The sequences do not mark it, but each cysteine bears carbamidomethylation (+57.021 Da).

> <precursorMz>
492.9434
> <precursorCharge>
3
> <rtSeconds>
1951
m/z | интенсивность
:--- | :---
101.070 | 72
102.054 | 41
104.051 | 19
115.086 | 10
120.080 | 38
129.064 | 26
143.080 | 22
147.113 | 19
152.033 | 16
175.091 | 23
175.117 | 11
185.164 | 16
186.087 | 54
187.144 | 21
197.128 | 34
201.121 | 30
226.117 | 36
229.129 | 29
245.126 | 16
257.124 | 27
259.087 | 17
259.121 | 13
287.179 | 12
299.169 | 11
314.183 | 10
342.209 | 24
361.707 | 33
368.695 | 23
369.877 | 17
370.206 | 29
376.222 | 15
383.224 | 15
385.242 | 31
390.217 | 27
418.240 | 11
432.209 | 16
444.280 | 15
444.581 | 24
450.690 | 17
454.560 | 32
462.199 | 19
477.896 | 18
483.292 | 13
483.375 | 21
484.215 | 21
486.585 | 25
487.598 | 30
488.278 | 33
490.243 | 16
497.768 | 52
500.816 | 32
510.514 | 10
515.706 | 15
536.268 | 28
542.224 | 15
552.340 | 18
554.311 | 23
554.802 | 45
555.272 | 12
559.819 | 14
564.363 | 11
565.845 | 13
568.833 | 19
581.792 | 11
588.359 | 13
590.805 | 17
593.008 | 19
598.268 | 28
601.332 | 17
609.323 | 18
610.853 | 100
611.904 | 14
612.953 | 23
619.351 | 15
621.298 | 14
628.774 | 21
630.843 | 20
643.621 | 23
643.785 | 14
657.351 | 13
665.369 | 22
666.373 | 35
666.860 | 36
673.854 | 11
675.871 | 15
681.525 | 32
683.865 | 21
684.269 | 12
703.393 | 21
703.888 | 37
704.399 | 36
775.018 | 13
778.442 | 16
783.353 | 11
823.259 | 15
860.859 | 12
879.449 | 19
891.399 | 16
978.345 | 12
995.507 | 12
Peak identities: {"a2": 101.070, "Imm-E": 102.054, "Imm-F": 120.080, "b2": 129.064, "y1": 147.113, "a3": 229.129, "b3": 257.124, "int GQL": 299.169, "b4": 370.206, "b5": 483.292, "y8²⁺": 497.768, "y9²⁺": 554.311, "y10²⁺": 610.853, "b12-NH3²⁺": 657.351, "y5": 665.369, "y11-NH3²⁺": 666.373, "y12²⁺": 703.393}
Hits:
1) AGQLLSELFTNRK	0.65
2) AGQLISELFTNRK	0.30

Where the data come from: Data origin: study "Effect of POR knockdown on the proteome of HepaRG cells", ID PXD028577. The sample was obtained from Homo sapiens. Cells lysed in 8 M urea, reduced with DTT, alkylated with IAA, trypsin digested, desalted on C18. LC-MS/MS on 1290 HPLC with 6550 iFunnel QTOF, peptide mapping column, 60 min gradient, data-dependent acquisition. The protease here was trypsin. The spectra were recorded on 6550 iFunnel Q-TOF LC/MS.